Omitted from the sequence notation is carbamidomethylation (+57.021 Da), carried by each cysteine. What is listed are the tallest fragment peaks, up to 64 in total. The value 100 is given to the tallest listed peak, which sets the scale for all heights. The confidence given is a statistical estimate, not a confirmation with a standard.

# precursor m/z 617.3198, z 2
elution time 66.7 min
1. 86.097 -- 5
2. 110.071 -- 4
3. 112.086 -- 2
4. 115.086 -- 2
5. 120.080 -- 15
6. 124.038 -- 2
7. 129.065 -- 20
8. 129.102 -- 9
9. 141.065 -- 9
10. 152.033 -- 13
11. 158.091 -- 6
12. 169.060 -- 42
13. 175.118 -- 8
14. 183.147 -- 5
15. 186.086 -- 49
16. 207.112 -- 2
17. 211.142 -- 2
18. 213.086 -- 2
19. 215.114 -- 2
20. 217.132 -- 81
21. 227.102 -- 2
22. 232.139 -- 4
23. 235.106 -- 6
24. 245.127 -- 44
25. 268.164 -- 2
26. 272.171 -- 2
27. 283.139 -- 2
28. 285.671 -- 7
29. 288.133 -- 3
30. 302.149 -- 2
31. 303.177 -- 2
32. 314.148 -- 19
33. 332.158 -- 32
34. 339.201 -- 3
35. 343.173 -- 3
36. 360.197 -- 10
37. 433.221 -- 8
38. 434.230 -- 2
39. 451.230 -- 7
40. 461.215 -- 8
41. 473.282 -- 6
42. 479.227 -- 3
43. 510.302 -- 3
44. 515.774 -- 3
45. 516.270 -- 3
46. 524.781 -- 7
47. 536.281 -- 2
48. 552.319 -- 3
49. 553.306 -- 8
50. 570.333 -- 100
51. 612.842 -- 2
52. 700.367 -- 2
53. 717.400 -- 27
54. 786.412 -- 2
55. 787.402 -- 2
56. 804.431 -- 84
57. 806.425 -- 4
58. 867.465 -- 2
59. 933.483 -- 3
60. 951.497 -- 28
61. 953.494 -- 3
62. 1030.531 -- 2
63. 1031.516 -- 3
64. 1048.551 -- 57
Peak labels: y6 570.333 | y8 804.431 | internal-PF-CO 217.132 | y10 1048.551 | b2 186.086 | internal-PF 245.127 | b2-NH3 169.060 | internal-PFS 332.158 | y9 951.497 | y7 717.400 | internal-GA 129.065 | internal-PFS-H2O 314.148 | F immonium 120.080 | y4 360.197 | y6-NH3 553.306 | y1 175.118 | y10++ 524.781 | y6++ 285.671 | a2 158.091 | y5 473.282 | internal-FS 235.106 | internal-PL-CO 183.147 | L/I immonium 86.097 | y2 232.139 | internal-PFSF 479.227 | y10-H2O++ 515.774 | y10-NH3 1031.516 | internal-PLGA 339.201 | y9-H2O 933.483 | y4-NH3 343.173 | y10-NH3++ 516.270 | y2-NH3 215.114 | internal-PLG 268.164 | internal-FS-CO 207.112 | internal-PL 211.142 | y3 303.177 | b3 283.139 | y7-NH3 700.367 | R-NH3 immonium 112.086 | y8-NH3 787.402
Sequence: GQPFSFPLGAGR
Probability: 99%
Monoisotopic mass: 1232.6302 Da
Share of listed intensity explained: 88%
Bonds covered: 10 of 11

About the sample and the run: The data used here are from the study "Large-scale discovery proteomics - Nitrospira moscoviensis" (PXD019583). The sample was obtained from Nitrospira moscoviensis. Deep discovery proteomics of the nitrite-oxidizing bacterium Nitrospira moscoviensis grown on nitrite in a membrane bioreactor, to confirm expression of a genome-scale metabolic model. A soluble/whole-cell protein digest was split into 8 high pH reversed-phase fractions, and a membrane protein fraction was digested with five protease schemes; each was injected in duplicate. The sample: run type: fraction series; strain: M-1; genome: NZ_CP011801.1; material: cells; medium: NOB mineral salts medium with nitrite; setting: membrane bioreactor, steady state; extract: soluble protein fraction, high pH reversed-phase fractionated; fraction: high pH fraction 7. Protein digestion was performed with trypsin. Data acquired on Q Exactive.